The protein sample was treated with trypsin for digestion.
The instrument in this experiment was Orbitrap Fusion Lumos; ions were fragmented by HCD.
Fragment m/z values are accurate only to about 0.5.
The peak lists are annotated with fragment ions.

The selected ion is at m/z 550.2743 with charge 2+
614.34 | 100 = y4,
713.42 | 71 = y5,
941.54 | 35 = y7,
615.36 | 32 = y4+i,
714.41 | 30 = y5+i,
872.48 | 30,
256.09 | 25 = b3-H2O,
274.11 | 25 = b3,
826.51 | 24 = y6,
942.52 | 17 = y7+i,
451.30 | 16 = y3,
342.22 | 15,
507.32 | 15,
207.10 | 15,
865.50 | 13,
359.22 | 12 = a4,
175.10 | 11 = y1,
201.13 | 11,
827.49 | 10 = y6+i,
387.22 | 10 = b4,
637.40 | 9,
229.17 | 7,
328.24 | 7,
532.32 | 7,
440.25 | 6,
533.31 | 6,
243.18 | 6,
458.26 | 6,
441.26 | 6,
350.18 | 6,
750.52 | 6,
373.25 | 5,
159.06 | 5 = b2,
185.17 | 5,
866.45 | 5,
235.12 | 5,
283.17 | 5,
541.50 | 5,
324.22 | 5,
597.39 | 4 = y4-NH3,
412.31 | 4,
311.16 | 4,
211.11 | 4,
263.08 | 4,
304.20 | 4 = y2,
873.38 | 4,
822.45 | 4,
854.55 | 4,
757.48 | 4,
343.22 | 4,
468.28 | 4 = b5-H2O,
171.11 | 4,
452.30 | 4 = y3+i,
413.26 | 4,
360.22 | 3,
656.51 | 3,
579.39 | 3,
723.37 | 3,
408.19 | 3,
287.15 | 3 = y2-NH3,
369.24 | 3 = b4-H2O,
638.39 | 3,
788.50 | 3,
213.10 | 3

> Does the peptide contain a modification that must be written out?
Nope.

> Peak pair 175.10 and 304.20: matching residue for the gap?
A difference of 129.10 is observed; it matches glutamate (E), residue mass 129.04.

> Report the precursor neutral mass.
1098.534 Da, from (m/z − 1.00728) × 2.

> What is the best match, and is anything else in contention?
1) GTDLVYFER, 0.99